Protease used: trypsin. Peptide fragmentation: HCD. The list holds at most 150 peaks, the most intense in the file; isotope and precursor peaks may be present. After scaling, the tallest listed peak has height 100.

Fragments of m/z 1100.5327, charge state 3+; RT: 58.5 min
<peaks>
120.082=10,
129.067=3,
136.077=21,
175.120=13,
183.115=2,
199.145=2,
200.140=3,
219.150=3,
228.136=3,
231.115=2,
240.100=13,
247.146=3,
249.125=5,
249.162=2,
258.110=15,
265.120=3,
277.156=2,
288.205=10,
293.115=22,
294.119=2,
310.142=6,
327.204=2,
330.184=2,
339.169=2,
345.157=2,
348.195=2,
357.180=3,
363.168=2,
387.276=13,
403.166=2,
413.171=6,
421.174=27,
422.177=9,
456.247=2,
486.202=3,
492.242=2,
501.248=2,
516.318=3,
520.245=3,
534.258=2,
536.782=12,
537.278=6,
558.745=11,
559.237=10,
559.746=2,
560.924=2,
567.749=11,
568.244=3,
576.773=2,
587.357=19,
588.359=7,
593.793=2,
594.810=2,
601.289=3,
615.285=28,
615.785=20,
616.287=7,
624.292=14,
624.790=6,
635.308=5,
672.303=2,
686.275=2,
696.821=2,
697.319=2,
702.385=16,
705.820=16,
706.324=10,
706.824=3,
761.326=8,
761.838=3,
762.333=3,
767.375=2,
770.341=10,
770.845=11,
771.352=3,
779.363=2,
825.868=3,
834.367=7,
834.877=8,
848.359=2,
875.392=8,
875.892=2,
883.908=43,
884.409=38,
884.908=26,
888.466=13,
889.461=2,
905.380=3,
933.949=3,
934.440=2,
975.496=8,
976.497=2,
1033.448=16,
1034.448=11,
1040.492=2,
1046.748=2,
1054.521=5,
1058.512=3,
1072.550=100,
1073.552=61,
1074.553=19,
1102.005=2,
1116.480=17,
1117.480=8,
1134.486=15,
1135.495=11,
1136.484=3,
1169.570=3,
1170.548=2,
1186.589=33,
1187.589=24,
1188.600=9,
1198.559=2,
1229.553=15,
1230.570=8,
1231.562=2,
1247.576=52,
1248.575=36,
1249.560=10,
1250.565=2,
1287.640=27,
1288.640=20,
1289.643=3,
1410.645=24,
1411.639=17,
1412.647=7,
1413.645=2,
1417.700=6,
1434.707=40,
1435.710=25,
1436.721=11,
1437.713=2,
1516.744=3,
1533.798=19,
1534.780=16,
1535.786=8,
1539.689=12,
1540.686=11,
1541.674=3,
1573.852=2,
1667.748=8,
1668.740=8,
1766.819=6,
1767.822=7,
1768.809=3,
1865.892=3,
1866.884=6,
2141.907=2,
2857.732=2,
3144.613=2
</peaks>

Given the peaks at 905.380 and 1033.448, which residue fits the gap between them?
Gap of 128.068 observed, consistent with residue mass 128.059 for glutamine (Q).

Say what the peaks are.
  120.082 Imm-F
  136.077 Imm-Y
  175.120 y1
  183.115 a2
  199.145 VV internal
  200.140 QV-CO internal
  219.150 VF-CO internal
  228.136 QV internal
  231.115 FT-H2O internal
  240.100 EQ-H2O internal
  247.146 VF internal
  249.125 FT internal
  249.162 LY-CO internal
  258.110 EQ internal
  265.120 YE-CO internal
  277.156 LY internal
  288.205 y2
  293.115 YE internal
  294.119 YE internal iso1
  327.204 QVV internal
  330.184 VFT-H2O internal
  339.169 EQV-H2O internal
  345.157 FTN-H2O internal
  348.195 VFT internal
  357.180 EQV internal
  363.168 FTN internal
  387.276 y3
  403.166 YEQ-H2O internal
  413.171 b4
  421.174 YEQ internal
  422.177 YEQ internal iso1
  456.247 EQVV internal
  486.202 PSWD internal
  516.318 y4
  520.245 YEQV internal
  534.258 LYEQ internal
  536.782 y9^2
  537.278 y9^2 iso1
  558.745 b11-H2O^2
  559.237 b11-NH3^2
  567.749 b11^2
  587.357 y5
  588.359 y5 iso1
  593.793 y10^2
  615.285 b12-H2O^2
  615.785 b12-H2O^2 iso1
  616.287 b12-H2O^2 iso2
  624.292 b12^2
  624.790 b12^2 iso1
  635.308 y11-H2O^2
  696.821 b13-H2O^2
  697.319 b13-H2O^2 iso1
  702.385 y6
  705.820 b13^2
  706.324 b13^2 iso1
  706.824 b13^2 iso2
  761.326 b7
  761.838 b14-NH3^2
  762.333 b7 iso1
  770.341 b14^2
  770.845 b14^2 iso1
  771.352 b14^2 iso2
  825.868 b15-NH3^2
  834.367 b15^2
  834.877 b15^2 iso1
  848.359 b8
  875.392 b16-NH3^2
  875.892 b16-NH3^2 iso1
  883.908 b16^2
  884.409 b16^2 iso1
  884.908 b16^2 iso2
  888.466 y7
  889.461 y7 iso1
  905.380 b9
  975.496 y8
  976.497 y8 iso1
  1033.448 b10
  1034.448 b10 iso1
  1054.521 y9-H2O
  1072.550 y9
  1073.552 y9 iso1
  1074.553 y9 iso2
  1116.480 b11-H2O
  1117.480 b11-H2O iso1
  1134.486 b11
  1135.495 b11 iso1
  1169.570 y10-NH3
  1186.589 y10
  1187.589 y10 iso1
  1188.600 y10 iso2
  1229.553 b12-H2O
  1247.576 b12
  1248.575 b12 iso1
  1287.640 y11
  1288.640 y11 iso1
  1289.643 y11 iso2
  1410.645 b13
  1411.639 b13 iso1
  1412.647 b13 iso2
  1413.645 b13 iso3
  1417.700 y12-NH3
  1434.707 y12
  1435.710 y12 iso1
  1436.721 y12 iso2
  1437.713 y12 iso3
  1516.744 y13-NH3
  1533.798 y13
  1539.689 b14
  1540.686 b14 iso1
  1667.748 b15
  1668.740 b15 iso1
  1766.819 b16
  1767.822 b16 iso1
  1865.892 b17
  1866.884 b17 iso1

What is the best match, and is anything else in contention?
1. (-17.03)-QVDSPNHSGQTLYEQVVFTNPSWDAEVIR (confident)

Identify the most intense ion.
Assignment for m/z 1072.550: y9, i.e. the last 9 residues (PSWDAEVIR), charge 1+.

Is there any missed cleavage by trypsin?
The peptide contains none.

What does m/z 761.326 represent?
The ion observed at m/z 761.326 is b7. It represents the first 7 residues (QVDSPNH), charge 1+.

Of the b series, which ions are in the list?
b4, b7, b8, b9, b10, b11, b12, b13, b14, b15, b16 and b17.